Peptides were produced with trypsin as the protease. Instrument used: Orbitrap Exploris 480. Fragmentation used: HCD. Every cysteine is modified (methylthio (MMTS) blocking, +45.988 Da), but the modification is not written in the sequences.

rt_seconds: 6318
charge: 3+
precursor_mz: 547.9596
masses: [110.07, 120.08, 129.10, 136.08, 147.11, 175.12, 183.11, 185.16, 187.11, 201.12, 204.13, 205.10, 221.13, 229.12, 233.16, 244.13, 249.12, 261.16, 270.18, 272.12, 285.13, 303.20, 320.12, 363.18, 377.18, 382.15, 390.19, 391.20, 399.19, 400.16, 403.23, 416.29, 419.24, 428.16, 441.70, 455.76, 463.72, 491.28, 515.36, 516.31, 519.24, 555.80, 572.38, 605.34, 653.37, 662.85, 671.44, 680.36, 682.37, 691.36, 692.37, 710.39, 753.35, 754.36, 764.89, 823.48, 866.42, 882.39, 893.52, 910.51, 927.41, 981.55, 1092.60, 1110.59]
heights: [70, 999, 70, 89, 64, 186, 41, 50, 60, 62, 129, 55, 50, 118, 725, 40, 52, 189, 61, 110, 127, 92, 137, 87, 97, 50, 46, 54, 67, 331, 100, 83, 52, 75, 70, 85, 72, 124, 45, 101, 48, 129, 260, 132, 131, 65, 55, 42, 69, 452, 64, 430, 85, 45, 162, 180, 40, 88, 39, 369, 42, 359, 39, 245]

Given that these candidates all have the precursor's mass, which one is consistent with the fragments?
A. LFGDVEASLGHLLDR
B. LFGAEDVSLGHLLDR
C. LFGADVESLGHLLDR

Candidate A.

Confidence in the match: almost certain
Peak assignments:
175.12 → y1+
403.23 → y3+
516.31 → y4+
653.37 → y5+
710.39 → y6+
823.48 → y7+
910.51 → y8+
455.76 → y8++
981.55 → y9+
491.28 → y9++
1110.59 → y10+
555.80 → y10++
605.34 → y11++
662.85 → y12++
691.36 → y13++
764.89 → y14++
261.16 → b2+
233.16 → a2+
183.11 → internal SL-H2O
201.12 → internal SL
205.10 → internal FG
229.12 → internal VE
272.12 → internal GDV
320.12 → internal FGD
110.07 → imm H
120.08 → imm F